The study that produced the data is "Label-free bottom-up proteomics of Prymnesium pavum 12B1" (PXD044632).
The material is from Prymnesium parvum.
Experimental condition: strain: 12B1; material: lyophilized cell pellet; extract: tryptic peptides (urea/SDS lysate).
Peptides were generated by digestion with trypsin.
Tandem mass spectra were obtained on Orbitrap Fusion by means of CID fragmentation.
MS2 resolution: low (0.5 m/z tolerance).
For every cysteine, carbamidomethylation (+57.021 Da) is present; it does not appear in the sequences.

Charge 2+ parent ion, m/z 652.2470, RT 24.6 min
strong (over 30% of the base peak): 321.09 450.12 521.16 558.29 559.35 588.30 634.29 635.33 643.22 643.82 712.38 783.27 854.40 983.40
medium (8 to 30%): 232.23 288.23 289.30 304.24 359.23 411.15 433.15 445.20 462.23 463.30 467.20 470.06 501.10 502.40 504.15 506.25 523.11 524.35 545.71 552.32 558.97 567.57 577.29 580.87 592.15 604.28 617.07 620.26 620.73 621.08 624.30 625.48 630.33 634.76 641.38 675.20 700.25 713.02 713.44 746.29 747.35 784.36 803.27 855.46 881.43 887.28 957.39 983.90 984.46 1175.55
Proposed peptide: CCEAASYDEAK
Conf.: firm
Competing matches: n/a
Mods: only the fixed ones
Precursor error: -4.8 ppm
Matched intensity: 33%
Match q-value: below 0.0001
From protein: Protein tyrosine phosphatase type IVA 3 (AB1Y20_004646, A0AB34IXL7)
Protein positions: 180-190
Species: Prymnesium parvum
Observed mass: 1302.479 Da
Stretches of unproven order: S6-Y7, E9-K11
What each peak is:
m/z 643.22: parent-H2O 2+
m/z 712.38: y6
m/z 854.40: y8
m/z 783.27: y7
m/z 983.40: y9
m/z 521.16: b4
m/z 321.09: b2
m/z 450.12: b3
m/z 462.23: y4
m/z 784.36: y7 M+1
m/z 592.15: b5
m/z 957.39: b8
m/z 445.20: y4-NH3
m/z 855.46: y8 M+1